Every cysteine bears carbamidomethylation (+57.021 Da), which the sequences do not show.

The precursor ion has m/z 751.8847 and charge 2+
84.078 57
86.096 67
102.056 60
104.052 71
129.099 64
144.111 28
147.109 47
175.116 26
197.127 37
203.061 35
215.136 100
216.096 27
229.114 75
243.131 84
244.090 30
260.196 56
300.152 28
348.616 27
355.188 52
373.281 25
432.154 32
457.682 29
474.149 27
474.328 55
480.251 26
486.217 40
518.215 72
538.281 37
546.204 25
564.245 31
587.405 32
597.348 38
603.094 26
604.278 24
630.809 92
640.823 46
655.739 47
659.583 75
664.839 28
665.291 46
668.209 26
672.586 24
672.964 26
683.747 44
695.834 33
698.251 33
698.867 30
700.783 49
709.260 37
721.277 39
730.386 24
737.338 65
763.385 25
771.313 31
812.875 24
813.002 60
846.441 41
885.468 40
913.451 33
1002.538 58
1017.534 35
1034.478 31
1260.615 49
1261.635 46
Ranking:
1. LEGGEDDEALTILK, probability 0.99
Chemical formula: C64H107N15O26 | Theoretical neutral mass: 1501.7512 Da | Error: +2.4 ppm | Backbone bonds with an ion: 8 of 13 | Protein match: Uncharacterized protein (L484_002458, W9S4C0) | Location: 59-72 | Neutral mass: 1501.755 Da
Interpreted peaks: imm(L/I) 86.096, y1 147.109, a2 215.136, b2 243.131, EGG internal 244.090, y2 260.196, b3 300.152, y3 373.281, y4 474.328, b5 486.217, y5 587.405, y12^2 630.809, b7-H2O 698.251, y8-NH3 885.468, y9 1017.534, y12 1260.615

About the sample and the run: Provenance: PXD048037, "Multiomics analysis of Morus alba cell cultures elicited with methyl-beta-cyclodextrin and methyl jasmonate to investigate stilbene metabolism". Sampled organism(s): Morus alba. Sample details: material: suspension culture cells; extract: total protein, phenol extraction, tryptic digest. The proteins underwent trypsin digestion. Spectra were acquired by CID fragmentation; the instrument was 6550 iFunnel Q-TOF LC/MS.